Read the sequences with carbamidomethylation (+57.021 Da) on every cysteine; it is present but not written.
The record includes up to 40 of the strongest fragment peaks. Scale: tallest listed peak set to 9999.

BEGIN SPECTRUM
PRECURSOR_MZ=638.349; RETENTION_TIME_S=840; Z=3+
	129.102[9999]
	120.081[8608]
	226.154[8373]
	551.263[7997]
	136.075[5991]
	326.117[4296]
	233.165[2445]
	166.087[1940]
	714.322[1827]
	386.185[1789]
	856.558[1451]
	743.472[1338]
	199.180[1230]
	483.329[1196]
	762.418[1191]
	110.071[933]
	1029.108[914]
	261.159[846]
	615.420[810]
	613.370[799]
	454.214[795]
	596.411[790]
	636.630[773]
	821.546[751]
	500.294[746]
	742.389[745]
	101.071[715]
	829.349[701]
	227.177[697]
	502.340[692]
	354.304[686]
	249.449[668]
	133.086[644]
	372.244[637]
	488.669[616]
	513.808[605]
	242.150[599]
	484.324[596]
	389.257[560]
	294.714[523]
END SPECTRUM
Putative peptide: FLKIIQLLDDYPKCF
P(correct): 99%
Alternatives: none close
Modifications: only the fixed ones | Formula: C92H141N19O23S | Calculated mass: 1912.0168 Da | Explained intensity: 72% | Cleavages seen: 12 of 14 | Residues whose order the peaks leave open: F1-L2, L8-D9
Labelled peaks: 166.087 (y1) | 326.117 (y2) | 454.214 (y3) | 551.263 (y4) | 714.322 (y5) | 829.349 (y6) | 261.159 (b2) | 389.257 (b3) | 502.340 (b4) | 615.420 (b5) | 743.472 (b6) | 372.244 (b6^2+) | 856.558 (b7) | 484.324 (b4-H2O) | 233.165 (a2) | 199.180 (internal II-CO) | 226.154 (internal PK) | 227.177 (internal II) | 242.150 (internal IQ) | 386.185 (internal PKC) | 483.329 (internal KIIQ) | 101.071 (immonium Q) | 120.081 (immonium F) | 136.075 (immonium Y)

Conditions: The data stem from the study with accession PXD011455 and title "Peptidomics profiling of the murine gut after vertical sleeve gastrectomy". This sample is of Mus musculus origin. No protease was added before measurement. Run on Q Exactive.